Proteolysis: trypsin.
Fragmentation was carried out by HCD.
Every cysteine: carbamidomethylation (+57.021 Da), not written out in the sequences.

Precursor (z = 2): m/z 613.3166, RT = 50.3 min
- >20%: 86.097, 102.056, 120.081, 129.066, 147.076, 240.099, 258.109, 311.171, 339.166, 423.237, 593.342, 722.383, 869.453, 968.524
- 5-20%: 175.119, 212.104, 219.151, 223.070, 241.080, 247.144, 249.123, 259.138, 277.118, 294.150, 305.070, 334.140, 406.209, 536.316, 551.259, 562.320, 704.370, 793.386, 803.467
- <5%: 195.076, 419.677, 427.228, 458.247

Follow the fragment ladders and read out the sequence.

Precursor m/z 613.3166, charge 2+, neutral mass 1224.619 Da.

y ladder, starting at 19.018 for water plus a proton, read from the C-terminus:
y1 175.119: +156.101 = R
y3 423.237: +248.118 = a gap that fits F + T (order open)
y4 536.316: +113.079 = L/I
y5 593.342: +57.026 = G
y6 722.383: +129.041 = E
y7 869.453: +147.070 = F
y8 968.524: +99.071 = V
From the last y ion to the intact peptide (MH+): 257.10 = a gap that fits A + W, or C(+57.02) + P, or E + Q (order open)

These singly charged ions give only part of the sequence: <257.10>VFEGL<248.118>R. Leu and Ile weigh the same, so both are written L.

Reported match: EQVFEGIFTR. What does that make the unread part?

257.10 Da is EQ, whose residues add up to 257.101.
248.118 Da is FT, whose residues add up to 248.116.
Peptide mass: 1224.614 Da (calculated).

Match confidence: very strong
Peaks accounted for:
86.097 → immonium L/I
102.056 → a1
120.081 → immonium F
175.119 → y1
219.151 → VF-CO internal
240.099 → b2-H2O
241.080 → b2-NH3
247.144 → VF internal
249.123 → FT internal
258.109 → b2
259.138 → y2-NH3
277.118 → FE internal
334.140 → FEG internal
339.166 → b3-H2O
406.209 → y3-NH3
423.237 → y3
536.316 → y4
593.342 → y5
704.370 → y6-H2O
722.383 → y6
869.453 → y7
968.524 → y8